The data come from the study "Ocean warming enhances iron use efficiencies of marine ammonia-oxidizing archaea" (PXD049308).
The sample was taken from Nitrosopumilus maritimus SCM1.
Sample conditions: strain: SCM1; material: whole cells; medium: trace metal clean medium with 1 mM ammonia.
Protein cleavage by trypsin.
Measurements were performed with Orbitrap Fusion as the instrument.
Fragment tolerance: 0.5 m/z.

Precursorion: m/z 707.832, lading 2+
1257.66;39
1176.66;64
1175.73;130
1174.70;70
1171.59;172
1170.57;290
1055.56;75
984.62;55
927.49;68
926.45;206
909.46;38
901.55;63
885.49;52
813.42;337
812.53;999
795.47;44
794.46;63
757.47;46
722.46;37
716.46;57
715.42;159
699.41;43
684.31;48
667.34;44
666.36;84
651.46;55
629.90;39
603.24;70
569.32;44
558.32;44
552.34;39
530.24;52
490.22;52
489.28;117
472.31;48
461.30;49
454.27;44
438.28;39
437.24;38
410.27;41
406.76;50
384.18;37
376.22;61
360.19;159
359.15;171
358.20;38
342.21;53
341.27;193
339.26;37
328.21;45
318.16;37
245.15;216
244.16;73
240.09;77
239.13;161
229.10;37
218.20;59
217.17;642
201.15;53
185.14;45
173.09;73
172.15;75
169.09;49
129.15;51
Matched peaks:
* 129.15 = y1-H2O
* 217.17 = a2
* 244.16 = y2-H2O
* 245.15 = b2
* 359.15 = y3-NH3
* 360.19 = b3
* 376.22 = y3
* 406.76 = y7^2+
* 461.30 = a4
* 472.31 = y4-NH3
* 489.28 = b4 or y4
* 603.24 = b5
* 715.42 = y6
* 716.46 = y6 isotope
* 794.46 = y7-H2O
* 812.53 = y7
* 813.42 = y7 isotope
* 926.45 = y8 or b8
* 1055.56 = y9
* 1170.57 = y10
* 1171.59 = y10 isotope
First choice: MIDENPPELNDK
Confidence in the match: confident, 99%
Alternative assignments: nothing close
Modified residues: none | Elemental formula: C59H95N15O23S | Monoisotopic mass: 1413.6446 Da | Matched intensity: 62% | Bond coverage: 5 of 11 | Protein's organism: Nitrosopumilus maritimus | Measured neutral mass: 1413.649 Da | Order not fixed by the main ion series: M1-I2, E4-N5, P7-L9, N10-K12